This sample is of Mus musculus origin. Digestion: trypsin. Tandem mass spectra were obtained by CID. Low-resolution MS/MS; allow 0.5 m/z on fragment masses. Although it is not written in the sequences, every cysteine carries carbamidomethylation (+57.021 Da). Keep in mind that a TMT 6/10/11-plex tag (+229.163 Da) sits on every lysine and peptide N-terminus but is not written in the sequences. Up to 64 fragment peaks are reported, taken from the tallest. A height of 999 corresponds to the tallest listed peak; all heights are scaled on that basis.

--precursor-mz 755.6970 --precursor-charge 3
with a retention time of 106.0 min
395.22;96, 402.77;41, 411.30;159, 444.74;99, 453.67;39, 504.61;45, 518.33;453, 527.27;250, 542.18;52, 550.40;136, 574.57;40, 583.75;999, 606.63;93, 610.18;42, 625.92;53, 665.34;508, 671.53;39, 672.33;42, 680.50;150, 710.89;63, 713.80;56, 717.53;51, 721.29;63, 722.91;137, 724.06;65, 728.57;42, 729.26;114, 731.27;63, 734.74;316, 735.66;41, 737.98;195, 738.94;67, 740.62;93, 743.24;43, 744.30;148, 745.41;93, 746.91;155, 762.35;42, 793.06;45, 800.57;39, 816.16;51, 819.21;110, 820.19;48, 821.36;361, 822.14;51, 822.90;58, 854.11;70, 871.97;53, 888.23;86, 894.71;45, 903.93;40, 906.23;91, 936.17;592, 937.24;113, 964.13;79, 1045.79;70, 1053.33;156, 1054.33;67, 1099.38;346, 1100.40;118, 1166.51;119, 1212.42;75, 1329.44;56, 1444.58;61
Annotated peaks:
395.22: y3 +GYR
610.18: y5 +SQ
821.36: y7 +PN
411.30: y7²⁺
1099.38: y9 +YD
550.40: y9²⁺
1212.42: y10 +L
606.63: y10²⁺
680.50: y11²⁺ +F
672.33: b4
906.23: b6 +FS
1053.33: b7 +F
527.27: b7²⁺
1166.51: b8 +L
583.75: b8²⁺
1329.44: b9 +Y
665.34: b9²⁺
1444.58: b10 +D
722.91: b10²⁺
871.97: b13²⁺ +PNS
713.80: b10-H2O²⁺
762.35: b11-H2O²⁺
819.21: b5 or b12-H2O²⁺
936.17: b14²⁺ or y8
1054.33: b7 13C
1100.40: y9 13C
Proposed peptides:
  ENQAFSFLYDPNSQGYR [near certain, 99%]
Modifications: only the fixed ones; Molecular formula: C99[13C]4H146N25[15N]O32; Theoretical neutral mass: 2264.0701 Da; Precursor mass error: -0.4 ppm; Share of listed intensity explained: 60%; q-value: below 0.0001; Protein: SURP and G-patch domain-containing protein 1 (Sugp1, Q8CH02); Position in protein: 287-303; Organism: Mus musculus; Observed mass: 2264.069 Da; Stretches of unproven order: E1-A4, F5-S6, P11-N12, G15-R17